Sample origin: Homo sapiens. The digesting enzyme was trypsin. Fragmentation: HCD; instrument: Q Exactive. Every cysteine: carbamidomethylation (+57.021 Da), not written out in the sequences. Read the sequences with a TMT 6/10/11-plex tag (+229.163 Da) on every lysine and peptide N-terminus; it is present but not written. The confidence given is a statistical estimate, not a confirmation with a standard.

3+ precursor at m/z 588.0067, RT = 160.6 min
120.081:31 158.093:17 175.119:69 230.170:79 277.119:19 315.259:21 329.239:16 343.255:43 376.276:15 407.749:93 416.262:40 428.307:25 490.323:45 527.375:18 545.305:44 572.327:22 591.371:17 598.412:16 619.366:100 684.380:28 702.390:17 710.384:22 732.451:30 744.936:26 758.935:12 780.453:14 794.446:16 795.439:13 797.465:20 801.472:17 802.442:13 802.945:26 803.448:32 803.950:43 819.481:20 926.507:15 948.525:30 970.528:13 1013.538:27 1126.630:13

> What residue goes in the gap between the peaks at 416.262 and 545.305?
The two peaks differ by 129.043; this matches glutamate (E), residue mass 129.043.

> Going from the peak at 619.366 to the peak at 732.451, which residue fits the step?
The separation is 113.085, consistent with leucine or isoleucine (L/I) at residue mass 113.084.

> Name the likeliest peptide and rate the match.
#1 LFELSELREGLAR | almost certain, 99%

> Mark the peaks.
120.081 is F immonium; 158.093 is y1-17; 175.119 is y1; 230.170 is cleaved tag; 277.119 is int. FE; 315.259 is a1; 343.255 is b1; 407.749 is y7^2+; 416.262 is y4; 490.323 is b2; 545.305 is y5; 572.327 is y10^2+; 591.371 is a3; 619.366 is b3; 684.380 is y6-17; 702.390 is b10^2+; 710.384 is y12^2+; 732.451 is b4; 758.935 is b11^2+; 794.446 is b12^2+; 797.465 is y7-17; 801.472 is b5-18; 819.481 is b5; 926.507 is y8-17; 948.525 is b6; 1013.538 is y9-17; 1126.630 is y10-17

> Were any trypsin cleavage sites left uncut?
1, on the C-terminal side of R8.